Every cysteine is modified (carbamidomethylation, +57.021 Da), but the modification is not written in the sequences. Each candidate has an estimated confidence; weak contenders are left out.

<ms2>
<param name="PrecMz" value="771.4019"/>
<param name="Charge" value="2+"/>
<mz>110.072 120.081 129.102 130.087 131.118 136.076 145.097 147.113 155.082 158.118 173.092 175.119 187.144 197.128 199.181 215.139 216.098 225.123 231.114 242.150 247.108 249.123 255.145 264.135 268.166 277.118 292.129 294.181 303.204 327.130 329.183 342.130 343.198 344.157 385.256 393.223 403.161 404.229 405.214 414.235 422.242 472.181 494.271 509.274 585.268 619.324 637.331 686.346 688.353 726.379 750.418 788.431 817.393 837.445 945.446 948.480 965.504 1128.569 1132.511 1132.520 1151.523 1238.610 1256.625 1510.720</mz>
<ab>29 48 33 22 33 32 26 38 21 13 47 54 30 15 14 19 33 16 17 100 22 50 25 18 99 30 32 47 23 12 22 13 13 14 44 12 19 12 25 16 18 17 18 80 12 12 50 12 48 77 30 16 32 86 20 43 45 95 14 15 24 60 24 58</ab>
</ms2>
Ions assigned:
147.11: y1
294.18: y2
422.24: y3
509.27: y4
637.33: y5
750.42: y6
837.45: y7
965.50: y8
1128.57: y9
1256.63: y10
173.09: b2
414.24: b4
129.10: y1-H2O
130.09: y1-NH3
404.23: y3-H2O
405.21: y3-NH3
619.32: y5-H2O
948.48: y8-NH3
1238.61: y10-H2O
155.08: b2-H2O
268.17: b3-H2O
145.10: a2
187.14: internal TI-CO
197.13: internal TI-H2O
215.14: internal TI
216.10: internal QS
242.15: internal IQ
264.14: internal QY-CO
292.13: internal QY
329.18: internal QSI
343.20: internal TIQ
344.16: internal QSQ
120.08: imm(F)
136.08: imm(Y)
Top candidate: ATIQYQSIQSQFK - confident, 99%
Molecular formula: C69H108N18O22; Calculated mass: 1540.7886 Da; Precursor error: +0.4 ppm; Share of listed intensity explained: 62%; Bond coverage: 11 of 12; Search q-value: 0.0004; Stretches of unproven order: A1-T2

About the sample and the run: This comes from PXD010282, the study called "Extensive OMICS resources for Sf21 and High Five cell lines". The study's record names Spodoptera frugiperda and Trichoplusia ni. Sample details: strain: Sf21; material: cells; extract: tryptic peptides, high pH reversed-phase prefractionated; method: MaxQuant Andromeda peak list, HCD FTMS. For digestion, trypsin was used. The software merged each recognised isotope cluster into one peak at charge 1.